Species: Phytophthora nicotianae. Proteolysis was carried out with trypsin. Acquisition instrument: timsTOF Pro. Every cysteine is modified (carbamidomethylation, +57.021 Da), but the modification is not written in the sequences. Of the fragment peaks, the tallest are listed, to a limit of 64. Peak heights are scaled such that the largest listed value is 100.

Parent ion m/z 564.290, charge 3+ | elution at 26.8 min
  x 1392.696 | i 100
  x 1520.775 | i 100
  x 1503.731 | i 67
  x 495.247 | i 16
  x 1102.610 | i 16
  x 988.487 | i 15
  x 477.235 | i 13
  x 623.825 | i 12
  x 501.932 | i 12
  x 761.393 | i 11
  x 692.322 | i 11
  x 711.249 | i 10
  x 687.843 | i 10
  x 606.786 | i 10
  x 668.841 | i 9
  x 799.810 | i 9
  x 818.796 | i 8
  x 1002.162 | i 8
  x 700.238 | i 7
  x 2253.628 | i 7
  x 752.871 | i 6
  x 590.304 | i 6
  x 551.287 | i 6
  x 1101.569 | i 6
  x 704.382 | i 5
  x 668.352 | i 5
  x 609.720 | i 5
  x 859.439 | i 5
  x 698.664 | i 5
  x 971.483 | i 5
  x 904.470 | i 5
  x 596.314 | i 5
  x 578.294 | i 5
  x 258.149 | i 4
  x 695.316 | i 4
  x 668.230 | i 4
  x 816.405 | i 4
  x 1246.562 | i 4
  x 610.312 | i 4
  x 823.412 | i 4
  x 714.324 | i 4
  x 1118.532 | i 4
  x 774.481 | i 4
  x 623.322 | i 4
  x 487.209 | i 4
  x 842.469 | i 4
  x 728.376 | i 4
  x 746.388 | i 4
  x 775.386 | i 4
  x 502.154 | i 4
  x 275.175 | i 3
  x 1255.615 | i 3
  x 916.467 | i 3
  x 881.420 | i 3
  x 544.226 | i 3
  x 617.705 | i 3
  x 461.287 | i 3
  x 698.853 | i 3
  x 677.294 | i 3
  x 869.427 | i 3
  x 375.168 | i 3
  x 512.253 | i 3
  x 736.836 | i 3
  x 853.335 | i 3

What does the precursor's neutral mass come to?
With 1.00728 as the proton mass, (m/z − 1.00728) × 3 = 1689.848 Da.

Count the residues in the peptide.
15 residues in total.

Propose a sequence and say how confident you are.
AVQGSFLFNHLSDQK
P(correct): 0.99

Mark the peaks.
275.175 y2
477.235 y4
988.487 y8
668.352 y11^2+
1392.696 y12
1520.775 y13
590.304 b6
1101.569 b10
551.287 b10^2+
258.149 y2-NH3
823.412 y7-H2O
971.483 y8-NH3
687.843 y12-H2O^2+
1503.731 y13-NH3